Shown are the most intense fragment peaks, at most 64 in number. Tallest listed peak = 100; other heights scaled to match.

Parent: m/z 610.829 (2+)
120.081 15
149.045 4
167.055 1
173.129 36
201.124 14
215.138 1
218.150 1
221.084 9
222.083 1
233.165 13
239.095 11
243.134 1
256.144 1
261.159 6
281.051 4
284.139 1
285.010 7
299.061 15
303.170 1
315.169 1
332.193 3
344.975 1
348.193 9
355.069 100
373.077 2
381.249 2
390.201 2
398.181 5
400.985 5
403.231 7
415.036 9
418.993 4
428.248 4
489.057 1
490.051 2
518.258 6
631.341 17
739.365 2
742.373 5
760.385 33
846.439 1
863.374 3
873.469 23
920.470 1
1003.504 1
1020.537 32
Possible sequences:
1) SIFLELDANAK (confidence 0.99)
Modified residues: none
Elemental formula: C55H89N13O18
Monoisotopic mass: 1219.6449 Da
Backbone bonds with an ion: 8 of 10
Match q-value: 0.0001
Precursor neutral mass: 1219.643 Da
Residues whose order the peaks leave open: S1-I2, A10-K11
Peak labels: 173.129 (a2), 760.385 (y7), 1020.537 (y9), 873.469 (y8), 631.341 (y6), 120.081 (immonium F), 201.124 (b2), 233.165 (internal-IF-CO), 348.193 (b3), 403.231 (y4), 518.258 (y5), 261.159 (internal-IF), 742.373 (y7-H2O), 332.193 (y3), 390.201 (internal-FLE), 218.150 (y2), 243.134 (internal-LE), 315.169 (y3-NH3), 1003.504 (b9), 215.138 (internal-LE-CO)

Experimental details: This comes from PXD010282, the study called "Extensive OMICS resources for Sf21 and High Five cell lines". Species listed for the study: Spodoptera frugiperda and Trichoplusia ni. The digestion used trypsin. Fragments with a clear isotope pattern were recalculated as singly charged ions.